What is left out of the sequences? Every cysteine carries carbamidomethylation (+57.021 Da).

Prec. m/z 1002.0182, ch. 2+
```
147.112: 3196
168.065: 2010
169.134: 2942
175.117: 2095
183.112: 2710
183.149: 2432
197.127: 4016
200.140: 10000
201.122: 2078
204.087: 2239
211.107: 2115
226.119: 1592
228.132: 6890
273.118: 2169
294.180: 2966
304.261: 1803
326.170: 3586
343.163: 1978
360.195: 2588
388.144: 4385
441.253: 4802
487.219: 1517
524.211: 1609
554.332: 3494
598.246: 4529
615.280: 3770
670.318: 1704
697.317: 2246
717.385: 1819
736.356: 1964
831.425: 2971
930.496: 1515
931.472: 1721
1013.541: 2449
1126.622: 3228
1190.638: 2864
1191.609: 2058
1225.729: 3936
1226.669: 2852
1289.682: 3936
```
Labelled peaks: 147.112 -> y_1 +K; 294.180 -> y_2 +F; 441.253 -> y_3 +F; 554.332 -> y_4 +I; 717.385 -> y_5 +Y; 831.425 -> y_6 +N; 930.496 -> y_7 +V; 1190.638 -> y_9 +IM(+15.99); 1289.682 -> y_10 +V; 228.132 -> b_2 +NL; 343.163 -> b_3 +D; 615.280 -> b_6 +SNA; 1013.541 -> y_8-CH4SO; 1126.622 -> y_9-CH4SO; 211.107 -> b_2-NH3; 598.246 -> b_6-NH3; 697.317 -> b_7-NH3; 200.140 -> a_2; 273.118 -> internal-SNA; 360.195 -> internal-VIM(+15.99); 388.144 -> internal-DSNA; 524.211 -> internal-M(+15.99)VNY
Call: NLDSNAVVIM(+15.99)VNYIFFK
Chance of being right: 99%
Competing matches: -
Modified residues: oxidation on M10; Chemical formula: C93H143N21O26S; Calculated mass: 2002.0234 Da; Precursor error: -0.8 ppm; Share of listed intensity explained: 64%; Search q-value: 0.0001; Measured neutral mass: 2002.022 Da

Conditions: The sample originates from Homo sapiens. Recorded for this sample: material: seminal plasma; clinical group: healthy normozoospermic fertile. Proteolytic enzyme: trypsin. Analysis was carried out on Q Exactive HF.